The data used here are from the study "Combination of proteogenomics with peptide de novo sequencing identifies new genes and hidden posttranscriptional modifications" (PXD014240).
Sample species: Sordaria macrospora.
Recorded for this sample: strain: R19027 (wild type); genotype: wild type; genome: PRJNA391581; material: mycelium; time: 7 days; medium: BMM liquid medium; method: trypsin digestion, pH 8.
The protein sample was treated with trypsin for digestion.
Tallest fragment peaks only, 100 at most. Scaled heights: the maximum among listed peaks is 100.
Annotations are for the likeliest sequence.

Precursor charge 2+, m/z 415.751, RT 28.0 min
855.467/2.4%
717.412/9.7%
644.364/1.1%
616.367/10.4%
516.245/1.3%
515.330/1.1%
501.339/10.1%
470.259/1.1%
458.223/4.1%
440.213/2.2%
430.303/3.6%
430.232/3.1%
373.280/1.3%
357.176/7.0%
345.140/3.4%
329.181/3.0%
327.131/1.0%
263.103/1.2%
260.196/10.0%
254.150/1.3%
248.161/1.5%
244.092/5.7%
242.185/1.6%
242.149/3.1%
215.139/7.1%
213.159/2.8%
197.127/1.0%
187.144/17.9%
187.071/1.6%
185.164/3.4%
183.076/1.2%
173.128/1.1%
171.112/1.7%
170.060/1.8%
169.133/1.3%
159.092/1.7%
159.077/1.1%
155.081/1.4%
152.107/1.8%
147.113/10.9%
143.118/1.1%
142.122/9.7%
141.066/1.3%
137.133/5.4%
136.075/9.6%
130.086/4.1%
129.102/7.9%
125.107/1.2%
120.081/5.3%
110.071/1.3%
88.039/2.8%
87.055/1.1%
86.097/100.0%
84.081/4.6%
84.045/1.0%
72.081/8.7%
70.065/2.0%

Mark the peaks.
84.081: Imm-K-NH3
86.097: Imm-L/I
88.039: Imm-D
129.102: y1-H2O
130.086: y1-NH3
143.118: internal-GL-CO
147.113: y1
159.077: internal-DA-CO
171.112: internal-GL
187.071: internal-DA
187.144: a2
197.127: b2-H2O
215.139: b2
242.149: internal-AGL
242.185: y2-H2O
244.092: internal-DAG
260.196: y2
345.140: internal-TDAG
357.176: internal-DAGL
373.280: y3
430.232: a5
430.303: y4
440.213: b5-H2O
458.223: b5
501.339: y5
616.367: y6
717.412: y7

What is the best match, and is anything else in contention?
1. ITDAGLLK (confidence 99%)

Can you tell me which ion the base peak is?
m/z 86.097 represents Imm-L/I, namely the immonium ion of leucine or isoleucine.

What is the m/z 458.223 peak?
The m/z 458.223 peak is b5, meaning the first 5 residues (ITDAG), charge 1+.

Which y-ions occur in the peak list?
y1, y2, y3, y4, y5, y6 and y7.

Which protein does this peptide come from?
F-box domain-containing protein (SMACR_03920, A0A8S8ZZU2), residues 198 to 205.